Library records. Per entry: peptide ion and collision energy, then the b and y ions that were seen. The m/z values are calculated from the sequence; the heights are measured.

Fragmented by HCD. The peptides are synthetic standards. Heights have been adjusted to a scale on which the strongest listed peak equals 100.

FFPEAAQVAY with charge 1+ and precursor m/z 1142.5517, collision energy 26
182.081 -- 2 = y1
253.118 -- 2 = y2
295.144 -- 5 = b2
352.187 -- 3 = y3
392.197 -- 2 = b3
480.245 -- 10 = y4
521.239 -- 6 = b4
551.282 -- 4 = y5
592.277 -- 25 = b5
622.320 -- 3 = y6
663.314 -- 46 = b6
751.362 -- 1 = y7
791.372 -- 62 = b7
848.415 -- 80 = y8
890.441 -- 100 = b8
961.478 -- 44 = b9
995.483 -- 3 = y9

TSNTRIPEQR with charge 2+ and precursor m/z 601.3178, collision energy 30
175.119 -- 20 = y1
189.087 -- 5 = b2
303.178 -- 100 = y2
450.257 -- 1 = y7^2+
507.278 -- 1 = y8^2+
514.262 -- 1 = b9^2+
529.273 -- 32 = y4
550.794 -- 4 = y9^2+
560.279 -- 10 = b5
642.357 -- 15 = y5
673.363 -- 13 = b6
899.458 -- 91 = b8
1027.517 -- 14 = b9

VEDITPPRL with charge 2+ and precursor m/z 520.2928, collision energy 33
132.102 -- 1 = y1
229.118 -- 47 = b2
241.658 -- 4 = y4^2+
288.203 -- 3 = y2
292.182 -- 2 = y5^2+
344.145 -- 64 = b3
385.256 -- 7 = y3
457.229 -- 2 = b4
482.309 -- 98 = y4
558.277 -- 2 = b5
583.356 -- 86 = y5
696.440 -- 32 = y6
811.467 -- 100 = y7
940.510 -- 18 = y8

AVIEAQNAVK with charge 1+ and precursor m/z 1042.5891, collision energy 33
147.113 -- 11 = y1
171.113 -- 24 = b2
246.181 -- 11 = y2
284.197 -- 41 = b3
317.218 -- 21 = y3
413.239 -- 67 = b4
431.261 -- 72 = y4
484.277 -- 63 = b5
559.320 -- 47 = y5
612.335 -- 32 = b6
630.357 -- 76 = y6
726.378 -- 40 = b7
759.400 -- 34 = y7
797.415 -- 100 = b8
872.484 -- 25 = y8
896.484 -- 13 = b9

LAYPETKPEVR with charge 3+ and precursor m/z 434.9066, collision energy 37
175.119 -- 22 = y1
185.128 -- 21 = b2
250.645 -- 4 = y4^2+
274.187 -- 63 = y2
314.692 -- 3 = y5^2+
348.192 -- 1 = b3
365.216 -- 4 = y6^2+
403.230 -- 5 = y3
429.738 -- 4 = y7^2+
445.245 -- 1 = b4
478.264 -- 36 = y8^2+
500.283 -- 100 = y4
559.796 -- 1 = y9^2+
628.378 -- 19 = y5
729.425 -- 56 = y6
858.468 -- 30 = y7
955.521 -- 20 = y8

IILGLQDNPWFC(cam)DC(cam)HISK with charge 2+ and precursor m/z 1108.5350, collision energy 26
227.175 -- 29 = b2
234.145 -- 18 = y2
347.229 -- 12 = y3
397.281 -- 45 = b4
510.365 -- 26 = b5
638.424 -- 29 = b6
644.318 -- 27 = y5
753.451 -- 34 = b7
759.345 -- 10 = y6
867.493 -- 50 = b8
910.398 -- 15 = y14^2+
919.376 -- 49 = y7
938.909 -- 39 = y15^2+
995.451 -- 100 = y16^2+
1035.482 -- 14 = b17^2+
1066.444 -- 51 = y8
1252.524 -- 15 = y9
1349.577 -- 78 = y10
1463.620 -- 31 = y11
1578.646 -- 29 = y12

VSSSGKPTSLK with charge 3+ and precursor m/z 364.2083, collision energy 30
147.113 -- 82 = y1
187.108 -- 10 = b2
260.197 -- 11 = y2
347.229 -- 10 = y3
409.243 -- 27 = y8^2+
452.759 -- 29 = y9^2+
496.275 -- 35 = y10^2+
545.329 -- 100 = y5
730.446 -- 33 = y7
817.478 -- 28 = y8

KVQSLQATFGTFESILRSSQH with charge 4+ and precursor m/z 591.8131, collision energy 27
156.077 -- 57 = y1
342.706 -- 9 = b6^2+
356.229 -- 10 = b3
378.224 -- 10 = b7^2+
420.738 -- 3 = y7^2+
428.748 -- 12 = b8^2+
443.261 -- 3 = b4
503.588 -- 4 = y13^3+
528.775 -- 7 = y9^2+
556.345 -- 17 = b5
602.309 -- 22 = y10^2+
652.833 -- 23 = y11^2+
681.344 -- 100 = y12^2+
684.404 -- 21 = b6
727.385 -- 5 = y6
754.878 -- 58 = y13^2+
805.402 -- 22 = y14^2+
840.921 -- 15 = y15^2+
856.489 -- 12 = b8

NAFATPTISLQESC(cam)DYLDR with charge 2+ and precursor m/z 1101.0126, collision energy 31
175.119 -- 15 = y1
186.087 -- 22 = b2
290.146 -- 6 = y2
333.156 -- 59 = b3
403.230 -- 5 = y3
404.193 -- 19 = b4
505.241 -- 13 = b5
566.293 -- 26 = y4
681.320 -- 5 = y5
703.341 -- 1 = b7
816.425 -- 2 = b8
841.351 -- 5 = y6
848.896 -- 10 = y14^2+
899.420 -- 3 = y15^2+
928.383 -- 19 = y7
1057.426 -- 18 = y8
1185.484 -- 21 = y9
1298.568 -- 15 = y10
1385.600 -- 52 = y11
1498.684 -- 8 = y12
1599.732 -- 7 = y13
1696.785 -- 100 = y14
1797.832 -- 12 = y15
1868.870 -- 9 = y16